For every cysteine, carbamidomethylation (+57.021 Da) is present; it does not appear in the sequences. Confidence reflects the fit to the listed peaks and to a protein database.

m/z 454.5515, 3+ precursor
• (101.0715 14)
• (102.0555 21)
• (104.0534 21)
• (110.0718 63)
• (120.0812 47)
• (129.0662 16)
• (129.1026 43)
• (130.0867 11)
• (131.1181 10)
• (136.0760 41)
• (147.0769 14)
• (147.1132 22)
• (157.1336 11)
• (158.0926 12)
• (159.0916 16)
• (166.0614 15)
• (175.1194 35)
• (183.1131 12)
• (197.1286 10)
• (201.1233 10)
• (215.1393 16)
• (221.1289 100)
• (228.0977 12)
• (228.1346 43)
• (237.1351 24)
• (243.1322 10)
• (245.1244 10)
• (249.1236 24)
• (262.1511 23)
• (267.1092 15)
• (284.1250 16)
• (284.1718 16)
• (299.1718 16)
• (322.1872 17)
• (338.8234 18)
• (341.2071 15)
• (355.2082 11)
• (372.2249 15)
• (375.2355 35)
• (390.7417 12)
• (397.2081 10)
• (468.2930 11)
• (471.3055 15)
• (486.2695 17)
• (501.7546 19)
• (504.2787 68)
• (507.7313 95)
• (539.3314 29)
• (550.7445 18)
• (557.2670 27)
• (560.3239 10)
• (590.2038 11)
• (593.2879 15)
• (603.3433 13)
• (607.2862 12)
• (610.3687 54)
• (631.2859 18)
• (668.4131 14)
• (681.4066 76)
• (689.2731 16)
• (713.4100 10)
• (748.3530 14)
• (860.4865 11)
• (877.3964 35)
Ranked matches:
1. TFVHEW[+31.9898]AHFR: good
Monoisotopic mass: 1360.6313 Da; Intensity explained: 35%; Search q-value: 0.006; Protein's organism: Mus musculus; Observed mass: 1360.633 Da; Residues the ladder does not order: T1-F2, W6-H8
Peak identities:
• (101.0715 14) unassigned
• (102.0555 21) E immonium
• (104.0534 21) unassigned
• (110.0718 63) H immonium
• (120.0812 47) F immonium
• (129.0662 16) unassigned
• (129.1026 43) unassigned
• (130.0867 11) unassigned
• (131.1181 10) unassigned
• (136.0760 41) unassigned
• (147.0769 14) unassigned
• (147.1132 22) unassigned
• (157.1336 11) unassigned
• (158.0926 12) y1-17
• (159.0916 16) W immonium
• (166.0614 15) unassigned
• (175.1194 35) y1
• (183.1131 12) unassigned
• (197.1286 10) unassigned
• (201.1233 10) unassigned
• (215.1393 16) unassigned
• (221.1289 100) a2
• (228.0977 12) unassigned
• (228.1346 43) unassigned
• (237.1351 24) unassigned
• (243.1322 10) b4(2+)
• (245.1244 10) unassigned
• (249.1236 24) b2
• (262.1511 23) unassigned
• (267.1092 15) unassigned
• (284.1250 16) unassigned
• (284.1718 16) unassigned
• (299.1718 16) unassigned
• (322.1872 17) y2
• (338.8234 18) y7(3+)
• (341.2071 15) unassigned
• (355.2082 11) unassigned
• (372.2249 15) unassigned
• (375.2355 35) unassigned
• (390.7417 12) unassigned
• (397.2081 10) unassigned
• (468.2930 11) unassigned
• (471.3055 15) unassigned
• (486.2695 17) unassigned
• (501.7546 19) unassigned
• (504.2787 68) unassigned
• (507.7313 95) y7(2+)
• (539.3314 29) unassigned
• (550.7445 18) unassigned
• (557.2670 27) y8(2+)
• (560.3239 10) unassigned
• (590.2038 11) unassigned
• (593.2879 15) unassigned
• (603.3433 13) unassigned
• (607.2862 12) unassigned
• (610.3687 54) unassigned
• (631.2859 18) unassigned
• (668.4131 14) unassigned
• (681.4066 76) unassigned
• (689.2731 16) unassigned
• (713.4100 10) unassigned
• (748.3530 14) y5
• (860.4865 11) unassigned
• (877.3964 35) y6

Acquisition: Origin (species): Mus musculus. Experimental condition: genotype: wild type; health: healthy. Enzyme used for proteolysis: trypsin. Fragmentation by HCD; spectra measured on Q Exactive HF-X.